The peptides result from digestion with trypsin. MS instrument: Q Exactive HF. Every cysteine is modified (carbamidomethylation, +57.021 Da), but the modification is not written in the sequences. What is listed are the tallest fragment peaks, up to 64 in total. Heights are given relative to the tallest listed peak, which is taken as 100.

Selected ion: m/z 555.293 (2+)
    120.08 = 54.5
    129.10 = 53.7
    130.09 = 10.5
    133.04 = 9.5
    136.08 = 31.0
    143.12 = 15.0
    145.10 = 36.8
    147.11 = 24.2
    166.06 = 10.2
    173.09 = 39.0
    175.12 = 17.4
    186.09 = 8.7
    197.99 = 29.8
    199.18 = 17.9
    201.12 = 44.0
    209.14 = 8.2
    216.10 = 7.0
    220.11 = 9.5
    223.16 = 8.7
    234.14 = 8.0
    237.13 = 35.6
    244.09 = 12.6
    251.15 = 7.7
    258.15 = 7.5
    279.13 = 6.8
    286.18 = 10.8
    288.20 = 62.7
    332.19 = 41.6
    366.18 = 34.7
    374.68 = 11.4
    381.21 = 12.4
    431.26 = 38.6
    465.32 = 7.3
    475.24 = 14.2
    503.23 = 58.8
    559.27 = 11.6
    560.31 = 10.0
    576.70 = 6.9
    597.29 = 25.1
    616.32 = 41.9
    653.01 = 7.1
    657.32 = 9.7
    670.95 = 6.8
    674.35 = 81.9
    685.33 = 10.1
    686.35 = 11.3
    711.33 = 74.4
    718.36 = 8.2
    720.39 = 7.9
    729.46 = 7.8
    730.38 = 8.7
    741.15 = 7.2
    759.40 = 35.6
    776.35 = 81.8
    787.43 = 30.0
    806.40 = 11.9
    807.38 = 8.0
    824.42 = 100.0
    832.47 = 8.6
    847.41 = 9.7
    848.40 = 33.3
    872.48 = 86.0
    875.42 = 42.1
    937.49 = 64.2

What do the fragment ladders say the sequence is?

The precursor, m/z 555.293 with charge state 2+, has neutral mass 1108.571 Da.

y ladder as read from the C-terminus, with water plus a proton (19.018) as the base:
y1 147.11: +128.09 = K
y2 234.14: +87.03 = S
y3 381.21: +147.07 = F
y5 597.29: +216.08 = a mass that would fit D + T, or E + S
y6 711.33: +114.04 = N
y7 824.42: +113.09 = L/I
y8 937.49: +113.07 = L/I
Taking the last y ion from MH+ leaves 172.09 = a mass that would fit A + T

b series, N-terminal end first, starting from the mass of a proton (1.007):
b2 173.09: +172.08 = a mass that would fit A + T
b3 286.18: +113.09 = L/I

Sequence with mass gaps: [172.08]LLN[216.08]FSK. L is written for L/I.

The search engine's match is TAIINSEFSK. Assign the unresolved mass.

172.08 = TA (calculated 172.085)
216.08 = SE (calculated 216.075)
Its calculated mass is 1108.576 Da, and the precursor gives 1108.571.

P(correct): 0.99
Fragment matches: {"imm F": 120.08, "y1-H2O": 129.10, "y1-NH3": 130.09, "a2": 145.10, "y1": 147.11, "b2": 173.09, "y2": 234.14, "b3": 286.18, "y3": 381.21, "y5": 597.29, "y6": 711.33, "y7-H2O": 806.40, "y7-NH3": 807.38, "y7": 824.42, "y8": 937.49}